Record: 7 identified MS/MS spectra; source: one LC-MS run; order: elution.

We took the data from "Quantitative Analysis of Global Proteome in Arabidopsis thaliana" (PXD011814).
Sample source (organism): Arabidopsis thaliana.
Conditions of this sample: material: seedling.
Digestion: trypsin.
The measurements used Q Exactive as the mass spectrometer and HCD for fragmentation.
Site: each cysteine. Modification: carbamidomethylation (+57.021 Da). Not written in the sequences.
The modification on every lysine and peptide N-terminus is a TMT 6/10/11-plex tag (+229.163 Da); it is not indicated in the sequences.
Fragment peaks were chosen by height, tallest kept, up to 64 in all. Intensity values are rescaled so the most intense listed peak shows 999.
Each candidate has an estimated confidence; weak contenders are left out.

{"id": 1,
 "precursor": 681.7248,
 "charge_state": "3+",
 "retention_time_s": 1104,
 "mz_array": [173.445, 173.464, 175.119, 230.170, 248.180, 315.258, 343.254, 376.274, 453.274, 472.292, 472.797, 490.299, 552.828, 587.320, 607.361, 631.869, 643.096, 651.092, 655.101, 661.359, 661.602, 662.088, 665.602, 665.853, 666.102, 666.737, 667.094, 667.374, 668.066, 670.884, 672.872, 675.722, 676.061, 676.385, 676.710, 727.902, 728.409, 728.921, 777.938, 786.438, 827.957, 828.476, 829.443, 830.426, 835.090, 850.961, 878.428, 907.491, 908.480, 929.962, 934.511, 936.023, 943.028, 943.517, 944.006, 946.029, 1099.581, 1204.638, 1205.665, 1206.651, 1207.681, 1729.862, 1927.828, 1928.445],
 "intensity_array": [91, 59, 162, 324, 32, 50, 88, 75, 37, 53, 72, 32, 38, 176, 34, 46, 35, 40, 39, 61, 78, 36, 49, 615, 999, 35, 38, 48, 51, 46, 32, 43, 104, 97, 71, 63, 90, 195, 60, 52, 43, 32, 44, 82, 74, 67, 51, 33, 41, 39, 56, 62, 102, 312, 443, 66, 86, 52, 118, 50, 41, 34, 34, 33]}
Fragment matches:
175.119,y(1)
230.170,cleaved tag
315.258,a(1)
343.254,b(1)
472.292,b(2)
472.797,b(4)++
490.299,y(4)
587.320,b(3)
670.884,b(8)++
675.722,p-H2O+++
676.061,p-NH3+++
727.902,b(9)++
728.409,b(9)++ isotope
728.921,y(11)++
777.938,y(12)-NH3++
786.438,y(12)++
827.957,b(11)++
850.961,y(13)++
1099.581,y(10)
ID: IEDKPGNQNVTLTR (near certain, 99%)
Modified residues: only the fixed ones

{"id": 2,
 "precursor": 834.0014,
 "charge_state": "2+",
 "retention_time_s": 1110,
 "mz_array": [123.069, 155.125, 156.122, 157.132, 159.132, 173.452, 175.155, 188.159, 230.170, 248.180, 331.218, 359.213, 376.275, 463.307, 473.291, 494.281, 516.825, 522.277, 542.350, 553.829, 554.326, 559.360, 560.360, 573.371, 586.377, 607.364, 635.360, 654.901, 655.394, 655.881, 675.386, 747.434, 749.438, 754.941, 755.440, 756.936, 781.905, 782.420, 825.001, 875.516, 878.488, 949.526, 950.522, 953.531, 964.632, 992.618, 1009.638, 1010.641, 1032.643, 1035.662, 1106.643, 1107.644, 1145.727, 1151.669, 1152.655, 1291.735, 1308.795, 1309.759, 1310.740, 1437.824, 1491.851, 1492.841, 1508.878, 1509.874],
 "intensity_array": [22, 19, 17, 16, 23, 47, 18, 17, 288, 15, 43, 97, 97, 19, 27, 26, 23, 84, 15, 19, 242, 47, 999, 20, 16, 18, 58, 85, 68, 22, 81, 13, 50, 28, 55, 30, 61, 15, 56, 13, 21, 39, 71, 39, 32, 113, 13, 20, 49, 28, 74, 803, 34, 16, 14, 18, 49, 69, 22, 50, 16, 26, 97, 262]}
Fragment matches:
230.170,cleaved tag
331.218,a(1)
359.213,b(1)
376.275,y(1)
463.307,y(2)
473.291,internal KD
494.281,a(2)
516.825,y(5)++
522.277,b(2)
542.350,y(3)-H2O
554.326,b(5)++
560.360,y(3)
573.371,y(6)++
586.377,internal LKD
607.364,a(3)
635.360,b(3)
654.901,y(7)++
675.386,y(4)
749.438,internal YLKD
825.001,p-H2O++
992.618,b(4)
1032.643,y(5)
1107.644,b(5)
1145.727,y(6)
1291.735,b(7)
1308.795,y(7)
ID: EYLKDPSK (near certain, 99%)
Modified residues: only the fixed ones

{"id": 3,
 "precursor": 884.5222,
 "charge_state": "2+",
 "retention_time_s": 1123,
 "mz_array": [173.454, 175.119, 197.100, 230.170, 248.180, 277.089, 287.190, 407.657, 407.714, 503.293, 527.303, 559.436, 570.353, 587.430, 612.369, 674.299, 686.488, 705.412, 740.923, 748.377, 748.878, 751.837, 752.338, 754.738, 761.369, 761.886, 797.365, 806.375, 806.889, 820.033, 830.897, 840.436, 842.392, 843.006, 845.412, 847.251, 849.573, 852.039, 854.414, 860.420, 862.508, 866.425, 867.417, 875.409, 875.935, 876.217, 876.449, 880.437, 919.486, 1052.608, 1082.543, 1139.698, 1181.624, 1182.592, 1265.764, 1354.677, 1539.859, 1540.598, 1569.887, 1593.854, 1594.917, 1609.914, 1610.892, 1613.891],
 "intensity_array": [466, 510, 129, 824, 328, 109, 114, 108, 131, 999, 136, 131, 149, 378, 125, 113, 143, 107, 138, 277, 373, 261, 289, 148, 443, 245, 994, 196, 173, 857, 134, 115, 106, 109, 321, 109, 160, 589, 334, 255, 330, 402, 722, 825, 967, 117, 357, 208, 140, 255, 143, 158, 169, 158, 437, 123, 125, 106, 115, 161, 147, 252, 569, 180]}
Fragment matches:
175.119,y(1)
230.170,cleaved tag
503.293,y(5)
559.436,a(1)
587.430,b(1)
686.488,b(2)
705.412,b(9)++
740.923,b(10)++
849.573,b(3)
919.486,y(9)
1082.543,y(10)
1181.624,y(11)
1265.764,b(7)
ID: KVYVTTDGSAIR (near certain, 99%)
Modified residues: only the fixed ones

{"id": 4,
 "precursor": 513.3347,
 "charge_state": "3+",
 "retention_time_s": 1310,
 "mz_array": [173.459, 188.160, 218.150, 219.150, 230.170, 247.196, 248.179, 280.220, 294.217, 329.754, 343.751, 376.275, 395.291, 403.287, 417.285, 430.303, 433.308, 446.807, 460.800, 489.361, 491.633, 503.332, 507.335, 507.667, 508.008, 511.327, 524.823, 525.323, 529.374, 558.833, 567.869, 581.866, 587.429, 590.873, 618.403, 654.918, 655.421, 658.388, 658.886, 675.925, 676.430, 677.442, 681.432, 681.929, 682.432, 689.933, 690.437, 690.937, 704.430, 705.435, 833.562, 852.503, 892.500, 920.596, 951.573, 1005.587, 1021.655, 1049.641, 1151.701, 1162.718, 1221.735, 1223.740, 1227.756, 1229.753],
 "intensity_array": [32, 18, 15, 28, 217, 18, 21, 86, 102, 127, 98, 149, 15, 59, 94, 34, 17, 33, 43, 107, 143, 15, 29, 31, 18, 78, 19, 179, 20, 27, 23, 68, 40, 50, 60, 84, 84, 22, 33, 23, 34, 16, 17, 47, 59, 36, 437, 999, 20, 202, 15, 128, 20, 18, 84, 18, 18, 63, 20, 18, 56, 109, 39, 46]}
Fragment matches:
230.170,cleaved tag
294.217,b(1)++
343.751,b(2)++
376.275,y(1)
417.285,b(3)++
460.800,b(4)++
489.361,y(2)
507.335,p-H2O+++
507.667,p-H2O+++ isotope
525.323,b(5)++
581.866,b(6)++
587.429,b(1)
618.403,y(3)
705.435,y(4)
833.562,b(3)
852.503,y(5)
920.596,b(4)
951.573,y(6)
1049.641,b(5)
1162.718,b(6)
ID: KVFSEIK (near certain, 99%)
Modified residues: only the fixed ones

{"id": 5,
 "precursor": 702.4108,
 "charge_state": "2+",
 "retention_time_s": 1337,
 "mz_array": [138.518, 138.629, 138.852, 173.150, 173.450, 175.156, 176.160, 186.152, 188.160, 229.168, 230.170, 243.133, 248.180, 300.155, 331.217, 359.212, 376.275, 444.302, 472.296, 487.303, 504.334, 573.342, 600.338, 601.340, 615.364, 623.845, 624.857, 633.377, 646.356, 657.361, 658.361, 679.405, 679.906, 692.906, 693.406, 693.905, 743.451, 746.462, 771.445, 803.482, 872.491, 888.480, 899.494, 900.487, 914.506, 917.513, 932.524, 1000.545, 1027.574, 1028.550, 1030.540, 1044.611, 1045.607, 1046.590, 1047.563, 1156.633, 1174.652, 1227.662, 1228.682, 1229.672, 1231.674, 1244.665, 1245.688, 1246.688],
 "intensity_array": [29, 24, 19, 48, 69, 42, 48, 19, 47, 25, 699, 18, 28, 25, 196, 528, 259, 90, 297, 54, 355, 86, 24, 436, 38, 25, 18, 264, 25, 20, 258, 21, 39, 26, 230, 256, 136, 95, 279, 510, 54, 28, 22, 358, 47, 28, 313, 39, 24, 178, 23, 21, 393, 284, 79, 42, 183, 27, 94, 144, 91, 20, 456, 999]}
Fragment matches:
230.170,cleaved tag
243.133,internal LE
300.155,internal LEG
331.217,a(1)
359.212,b(1)
376.275,y(1)
444.302,a(2)
472.296,b(2)
487.303,y(2)-NH3
504.334,y(2)
573.342,a(3)
601.340,b(3)
615.364,y(3)-H2O
633.377,y(3)
658.361,b(4)
693.406,p-H2O++
693.905,p-H2O++ isotope
743.451,a(5)
746.462,y(4)
771.445,b(5)
803.482,y(5)
872.491,a(6)
900.487,b(6)
914.506,y(6)-H2O
932.524,y(6)
1000.545,a(7)
1028.550,b(7)
1045.607,y(7)
ID: ELEGLEQK (near certain, 99%)
Modified residues: only the fixed ones

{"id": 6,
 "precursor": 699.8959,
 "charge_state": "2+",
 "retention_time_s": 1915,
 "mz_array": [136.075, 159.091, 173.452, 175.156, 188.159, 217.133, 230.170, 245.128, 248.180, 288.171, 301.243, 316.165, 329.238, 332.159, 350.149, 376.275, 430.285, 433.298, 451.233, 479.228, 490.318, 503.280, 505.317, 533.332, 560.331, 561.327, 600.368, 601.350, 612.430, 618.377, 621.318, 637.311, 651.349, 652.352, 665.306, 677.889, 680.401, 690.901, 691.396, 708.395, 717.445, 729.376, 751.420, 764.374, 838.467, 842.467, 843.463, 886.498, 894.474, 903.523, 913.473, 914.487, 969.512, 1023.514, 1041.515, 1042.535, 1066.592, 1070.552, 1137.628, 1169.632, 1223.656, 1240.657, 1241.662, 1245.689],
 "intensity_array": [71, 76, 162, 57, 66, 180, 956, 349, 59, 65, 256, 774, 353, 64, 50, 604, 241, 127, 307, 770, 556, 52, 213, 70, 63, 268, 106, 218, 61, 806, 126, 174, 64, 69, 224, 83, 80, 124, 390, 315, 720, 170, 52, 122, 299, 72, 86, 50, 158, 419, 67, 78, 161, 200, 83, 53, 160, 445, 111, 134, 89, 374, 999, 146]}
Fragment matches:
159.091,imm W
230.170,cleaved tag
301.243,a(1)
329.238,b(1)
376.275,y(1)
430.285,b(2)
505.317,y(2)
533.332,a(3)
561.327,b(3)
680.401,a(4)
691.396,y(3)
708.395,b(4)
838.467,y(4)
894.474,b(5)
969.512,y(5)
1023.514,b(6)
1070.552,y(6)
ID: VTMFWEK (near certain, 99%)
Modified residues: only the fixed ones

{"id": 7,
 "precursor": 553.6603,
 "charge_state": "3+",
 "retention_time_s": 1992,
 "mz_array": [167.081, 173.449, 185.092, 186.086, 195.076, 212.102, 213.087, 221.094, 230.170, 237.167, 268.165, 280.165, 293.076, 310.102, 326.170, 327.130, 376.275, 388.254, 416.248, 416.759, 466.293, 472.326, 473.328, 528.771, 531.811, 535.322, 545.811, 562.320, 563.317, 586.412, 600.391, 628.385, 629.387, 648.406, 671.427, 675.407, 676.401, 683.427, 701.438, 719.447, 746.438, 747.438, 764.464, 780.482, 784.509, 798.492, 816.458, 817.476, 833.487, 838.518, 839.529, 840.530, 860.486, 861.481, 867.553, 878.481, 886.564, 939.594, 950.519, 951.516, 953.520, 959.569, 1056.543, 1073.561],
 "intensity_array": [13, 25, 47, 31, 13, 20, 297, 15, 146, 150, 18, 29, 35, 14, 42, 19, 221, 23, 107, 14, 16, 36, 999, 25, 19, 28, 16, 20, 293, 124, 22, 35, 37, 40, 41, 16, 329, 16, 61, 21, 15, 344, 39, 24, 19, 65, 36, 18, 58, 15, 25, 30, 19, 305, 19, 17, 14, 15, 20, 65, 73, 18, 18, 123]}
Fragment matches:
185.092,internal PD-CO
186.086,internal AN
212.102,internal NP
213.087,internal PD
230.170,cleaved tag
237.167,y(2)++
326.170,internal PDL
327.130,internal NPD
376.275,y(1)
388.254,a(1)
416.248,b(1)
473.328,y(2)
535.322,a(2)
563.317,b(2)
586.412,y(3)
648.406,a(3)
676.401,b(3)
683.427,y(4)-H2O
701.438,y(4)
719.447,a(4)
747.438,b(4)
780.482,y(5)-H2O
798.492,y(5)
833.487,a(5)
861.481,b(5)
1056.543,b(7)-NH3
1073.561,b(7)
ID: WFLANPDLPK (near certain, 99%)
Modified residues: only the fixed ones